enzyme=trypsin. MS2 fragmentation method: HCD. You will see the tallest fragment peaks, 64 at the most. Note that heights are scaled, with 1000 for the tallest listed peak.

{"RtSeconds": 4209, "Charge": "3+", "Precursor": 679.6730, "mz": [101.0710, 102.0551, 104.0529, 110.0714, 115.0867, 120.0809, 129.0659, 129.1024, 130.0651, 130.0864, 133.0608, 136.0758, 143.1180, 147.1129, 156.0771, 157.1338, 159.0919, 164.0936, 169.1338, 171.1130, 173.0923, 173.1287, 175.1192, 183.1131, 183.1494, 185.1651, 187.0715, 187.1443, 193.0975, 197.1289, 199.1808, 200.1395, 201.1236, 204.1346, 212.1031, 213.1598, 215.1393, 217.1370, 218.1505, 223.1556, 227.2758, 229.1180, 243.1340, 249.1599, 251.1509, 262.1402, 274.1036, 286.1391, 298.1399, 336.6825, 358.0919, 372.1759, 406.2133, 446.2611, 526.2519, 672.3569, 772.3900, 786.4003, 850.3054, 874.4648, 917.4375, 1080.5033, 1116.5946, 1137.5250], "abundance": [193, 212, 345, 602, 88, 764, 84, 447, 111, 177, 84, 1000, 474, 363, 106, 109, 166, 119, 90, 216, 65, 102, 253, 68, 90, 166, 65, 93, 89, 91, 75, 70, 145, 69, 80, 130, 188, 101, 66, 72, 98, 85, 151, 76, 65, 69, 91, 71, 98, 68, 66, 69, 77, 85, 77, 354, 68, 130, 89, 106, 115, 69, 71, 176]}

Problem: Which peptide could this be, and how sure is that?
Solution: AVSGEVLMLGYMNPEALDK - 99%

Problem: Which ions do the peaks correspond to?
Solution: imm(E) (102.0551); imm(M) (104.0529); y1-H2O (129.1024); y1-NH3 (130.0864); imm(Y) (136.0758); a2 (143.1180); y1 (147.1129); b2 (171.1130); y2 (262.1402); internal SGE (274.1036); internal GEV (286.1391); internal PEA (298.1399); y6²⁺ (336.6825); y4 (446.2611); internal PEALD (526.2519); y6 (672.3569); y7 (786.4003); y8 (917.4375); y9 (1080.5033); y10 (1137.5250)

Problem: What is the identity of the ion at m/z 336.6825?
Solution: m/z 336.6825 is due to y6²⁺, that is, the last 6 residues (PEALDK), charge 2+.

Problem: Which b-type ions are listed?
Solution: b2.

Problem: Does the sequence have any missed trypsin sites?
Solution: There are none.

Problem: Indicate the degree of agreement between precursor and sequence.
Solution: The mass error is +0.6 ppm, as the calculated m/z is 679.6726.